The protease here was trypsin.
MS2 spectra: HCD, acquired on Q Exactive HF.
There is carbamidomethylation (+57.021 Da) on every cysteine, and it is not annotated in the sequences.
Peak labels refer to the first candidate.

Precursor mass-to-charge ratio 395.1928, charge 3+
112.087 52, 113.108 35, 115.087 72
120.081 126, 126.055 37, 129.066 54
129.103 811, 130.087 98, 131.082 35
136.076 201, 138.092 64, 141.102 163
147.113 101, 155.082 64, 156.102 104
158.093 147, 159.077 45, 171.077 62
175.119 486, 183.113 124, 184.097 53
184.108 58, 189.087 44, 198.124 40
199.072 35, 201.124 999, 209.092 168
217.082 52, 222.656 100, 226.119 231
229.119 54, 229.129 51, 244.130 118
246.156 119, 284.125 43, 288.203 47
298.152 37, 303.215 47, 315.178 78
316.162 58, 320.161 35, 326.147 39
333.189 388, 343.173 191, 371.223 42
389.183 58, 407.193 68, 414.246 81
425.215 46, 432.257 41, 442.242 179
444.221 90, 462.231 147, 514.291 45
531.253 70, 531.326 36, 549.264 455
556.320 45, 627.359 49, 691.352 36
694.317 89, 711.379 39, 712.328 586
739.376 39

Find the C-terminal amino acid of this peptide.
R = arginine.

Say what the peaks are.
175.119 = y1 +R, 246.156 = y2 +A, 333.189 = y3 +S, 462.231 = y4 +E, 549.264 = y5 +S, 712.328 = y6 +Y, 229.119 = b2 +DL, 158.093 = y1-NH3, 229.129 = y2-NH3, 315.178 = y3-H2O, 316.162 = y3-NH3, 444.221 = y4-H2O, 531.253 = y5-H2O, 694.317 = y6-H2O, 201.124 = a2, 131.082 = SA-CO internal, 159.077 = SA internal, 189.087 = SE-CO internal, 199.072 = SE-H2O internal, 217.082 = SE internal, 244.130 = DK internal, 407.193 = DKY internal, 112.087 = immonium R-NH3, 136.076 = immonium Y

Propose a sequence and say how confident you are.
#1 DLDKYSESAR | high, 99%